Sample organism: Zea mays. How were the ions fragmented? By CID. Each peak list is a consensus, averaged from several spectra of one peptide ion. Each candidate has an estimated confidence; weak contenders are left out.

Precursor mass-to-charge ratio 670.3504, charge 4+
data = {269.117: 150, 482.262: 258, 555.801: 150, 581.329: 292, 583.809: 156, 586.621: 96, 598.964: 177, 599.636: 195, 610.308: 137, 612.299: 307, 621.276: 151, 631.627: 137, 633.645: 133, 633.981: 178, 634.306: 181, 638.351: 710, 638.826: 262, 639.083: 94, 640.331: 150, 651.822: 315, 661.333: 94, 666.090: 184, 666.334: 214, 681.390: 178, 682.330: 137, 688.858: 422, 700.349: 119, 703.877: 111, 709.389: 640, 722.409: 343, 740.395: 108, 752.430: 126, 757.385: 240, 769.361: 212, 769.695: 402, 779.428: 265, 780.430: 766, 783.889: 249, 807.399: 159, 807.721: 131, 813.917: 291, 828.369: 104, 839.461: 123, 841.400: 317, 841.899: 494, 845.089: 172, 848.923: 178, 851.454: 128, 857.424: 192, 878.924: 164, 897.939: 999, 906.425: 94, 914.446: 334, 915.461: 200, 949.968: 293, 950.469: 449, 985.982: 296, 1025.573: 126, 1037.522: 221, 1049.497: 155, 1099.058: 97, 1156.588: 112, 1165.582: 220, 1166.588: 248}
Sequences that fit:
- ERPVVGAAAADQHPLNSWGPHDLIK (99%)
Mods: none; Chemical formula: C119H184N36O35; Monoisotopic mass: 2677.3725 Da; Matched intensity: 62%; Bonds covered: 17 of 24; Residues the ladder does not order: E1-V4, P20-D22, L23-K25
Fragment matches: b2-NH3 = 269.117 | b4 = 482.262 | b5 = 581.329 | y17+++ = 633.645 | b18+++ = 633.981 | b18+++ iso1 = 634.306 | b6 = 638.351 | y11++ = 640.331 | b13++ = 651.822 | p-NH3++++ = 666.090 | p-NH3++++ iso1 = 666.334 | a7 = 681.390 | y12++ = 688.858 | b14++ = 700.349 | b7 = 709.389 | y6 = 722.409 | a8 = 752.430 | y13++ = 757.385 | b22+++ = 769.361 | b22+++ iso1 = 769.695 | y7 = 779.428 | b8 = 780.430 | b16++ = 813.917 | b17-NH3++ = 848.923 | b9 = 851.454 | b17++ = 857.424 | y15++ = 878.924 | y16++ = 914.446 | y17++ = 949.968 | b18++ = 950.469 | b11 = 1037.522 | y20++ = 1049.497 | y21++ = 1099.058 | b12 = 1165.582 | y10 = 1166.588